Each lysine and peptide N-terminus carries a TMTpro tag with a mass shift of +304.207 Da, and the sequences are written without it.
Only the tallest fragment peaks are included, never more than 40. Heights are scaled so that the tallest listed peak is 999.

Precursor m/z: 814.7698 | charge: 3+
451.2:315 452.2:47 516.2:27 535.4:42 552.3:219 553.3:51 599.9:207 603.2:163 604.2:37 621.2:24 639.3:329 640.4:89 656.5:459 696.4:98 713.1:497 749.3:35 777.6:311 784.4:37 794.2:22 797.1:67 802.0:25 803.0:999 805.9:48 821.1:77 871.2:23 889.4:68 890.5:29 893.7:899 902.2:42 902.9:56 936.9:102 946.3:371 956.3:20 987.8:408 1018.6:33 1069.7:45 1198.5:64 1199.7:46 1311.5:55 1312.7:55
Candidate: DFEPYLEILESYSTK (confidence 0.99)
Precursor error: +0.5 ppm; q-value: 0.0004; Source protein: Sphingosine-1-phosphate lyase 1 (Sgpl1, Q8R0X7); Residues: 11-25; Protein's organism: Mus musculus; Order taken from the database: D1-E3, P4-Y5, L6-E7, S11-Y12
Assigned peaks:
y1+ 451.2
y2+ 552.3
y3+ 639.3
y5+ 889.4
b3+ 696.4
b5+ 956.3
b7+ 1198.5
b7++ 599.9
b8+ 1311.5
b8++ 656.5
b9++ 713.1
b10++ 777.6
b13++ 946.3
y3-H2O+ 621.2
y4-H2O+ 784.4
b13-H2O++ 936.9
y1+ M+1 452.2
y2+ M+1 553.3
y3+ M+1 640.4
y5+ M+1 890.5
b8+ M+1 1312.7

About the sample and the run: This sample is of Mus musculus origin. Sample conditions: strain: E14 embryonic stem cells, DPY30-mAID; material: cells; extract: immunoprecipitate; mixed conditions: vehicle (DMSO) 0 h and auxin 8 h; anti-RNA polymerase II and IgG control pull-downs. The digesting enzyme was trypsin. Instrument: Orbitrap Fusion Lumos, CID. The fragment scans are low resolution (about ±0.5 m/z).